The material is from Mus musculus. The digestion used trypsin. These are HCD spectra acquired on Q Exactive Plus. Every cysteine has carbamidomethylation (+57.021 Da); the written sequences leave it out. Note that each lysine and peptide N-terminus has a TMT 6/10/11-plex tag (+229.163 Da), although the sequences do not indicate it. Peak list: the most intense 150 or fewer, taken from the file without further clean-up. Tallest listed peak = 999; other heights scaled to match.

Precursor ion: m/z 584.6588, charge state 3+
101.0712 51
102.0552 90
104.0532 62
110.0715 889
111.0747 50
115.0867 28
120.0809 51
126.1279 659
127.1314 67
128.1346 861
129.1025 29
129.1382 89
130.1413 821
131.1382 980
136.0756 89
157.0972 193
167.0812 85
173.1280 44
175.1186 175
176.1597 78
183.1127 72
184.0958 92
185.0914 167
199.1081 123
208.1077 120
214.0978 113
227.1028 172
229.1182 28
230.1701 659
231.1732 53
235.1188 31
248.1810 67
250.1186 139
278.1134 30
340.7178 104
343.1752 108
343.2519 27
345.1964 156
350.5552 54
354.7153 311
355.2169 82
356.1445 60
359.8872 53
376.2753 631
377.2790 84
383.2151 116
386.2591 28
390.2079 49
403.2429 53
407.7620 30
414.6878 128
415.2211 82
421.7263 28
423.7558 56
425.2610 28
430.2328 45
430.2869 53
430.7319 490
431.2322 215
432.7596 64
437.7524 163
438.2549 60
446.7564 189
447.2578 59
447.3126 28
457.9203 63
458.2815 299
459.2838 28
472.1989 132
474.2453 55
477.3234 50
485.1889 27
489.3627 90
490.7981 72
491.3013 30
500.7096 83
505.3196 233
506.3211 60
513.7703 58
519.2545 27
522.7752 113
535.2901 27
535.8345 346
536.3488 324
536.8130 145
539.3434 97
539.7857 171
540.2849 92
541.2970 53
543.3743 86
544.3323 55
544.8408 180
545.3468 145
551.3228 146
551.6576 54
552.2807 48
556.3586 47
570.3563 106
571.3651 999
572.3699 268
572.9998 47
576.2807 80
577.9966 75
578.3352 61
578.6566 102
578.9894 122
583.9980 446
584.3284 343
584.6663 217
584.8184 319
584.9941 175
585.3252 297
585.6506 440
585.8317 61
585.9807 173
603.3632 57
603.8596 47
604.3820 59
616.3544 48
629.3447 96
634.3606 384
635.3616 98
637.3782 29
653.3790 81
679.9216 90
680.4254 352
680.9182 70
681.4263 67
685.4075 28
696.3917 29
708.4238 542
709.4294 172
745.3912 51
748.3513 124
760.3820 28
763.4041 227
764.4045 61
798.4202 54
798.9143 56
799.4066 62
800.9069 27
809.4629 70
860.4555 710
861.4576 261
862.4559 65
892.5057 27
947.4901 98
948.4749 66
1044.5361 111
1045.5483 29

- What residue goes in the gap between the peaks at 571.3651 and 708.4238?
  Peak-to-peak difference 137.0587; matches histidine (H), residue mass 137.0589.

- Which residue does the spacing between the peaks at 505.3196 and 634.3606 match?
  Subtraction gives 129.0410, which matches the residue mass of glutamate (E) (129.0426).

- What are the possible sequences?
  {"DLLHPSPEEEK": "secure, 99%"}

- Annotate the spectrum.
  {"102.0552": "imm. E", "110.0715": "imm. H", "111.0747": "imm. H 13C", "126.1279": "reporter ion", "127.1314": "reporter ion", "128.1346": "reporter ion", "129.1382": "reporter ion", "130.1413": "reporter ion", "131.1382": "reporter ion", "157.0972": "internal PS-CO", "167.0812": "internal PS-H2O", "185.0914": "internal PS", "199.1081": "internal PE-CO", "227.1028": "internal PE", "230.1701": "tag ion", "231.1732": "tag ion 13C", "235.1188": "internal HP", "345.1964": "b1", "354.7153": "b4^2", "355.2169": "b4^2 13C", "356.1445": "internal PEE", "376.2753": "y1", "377.2790": "y1 13C", "403.2429": "b5^2", "421.7263": "y5-H2O^2", "430.2869": "a2", "430.7319": "y5^2", "431.2322": "y5^2 13C", "437.7524": "b6-H2O^2", "438.2549": "b6-H2O^2 13C", "446.7564": "b6^2", "447.2578": "b6^2 13C", "458.2815": "b2", "459.2838": "b2 13C", "474.2453": "y6^2", "485.1889": "internal PEEE", "505.3196": "y2", "506.3211": "y2 13C", "513.7703": "y7-H2O^2", "522.7752": "y7^2", "543.3743": "a3", "571.3651": "b3", "572.3699": "b3 13C", "578.6566": "parent-H2O^3", "578.9894": "parent-H2O^3 13C", "616.3544": "y3-H2O", "634.3606": "y3", "635.3616": "y3 13C", "680.4254": "a4", "681.4263": "a4 13C", "708.4238": "b4", "709.4294": "b4 13C", "745.3912": "y4-H2O", "763.4041": "y4", "764.4045": "y4 13C", "860.4555": "y5", "861.4576": "y5 13C", "862.4559": "y5 13C2", "892.5057": "b6", "947.4901": "y6", "1044.5361": "y7", "1045.5483": "y7 13C"}

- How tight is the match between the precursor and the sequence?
  The calculated m/z is 584.6575, so the error is +2.2 ppm.

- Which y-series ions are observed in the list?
  y1, y2, y3, y4, y5, y6 and y7.

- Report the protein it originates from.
  Small ribosomal subunit protein eS27 (Rps27, Q6ZWU9), residues 6 to 16.

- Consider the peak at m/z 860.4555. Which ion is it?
  The annotation at m/z 860.4555 is y5, which stands for the last 5 residues (PEEEK), charge 1+.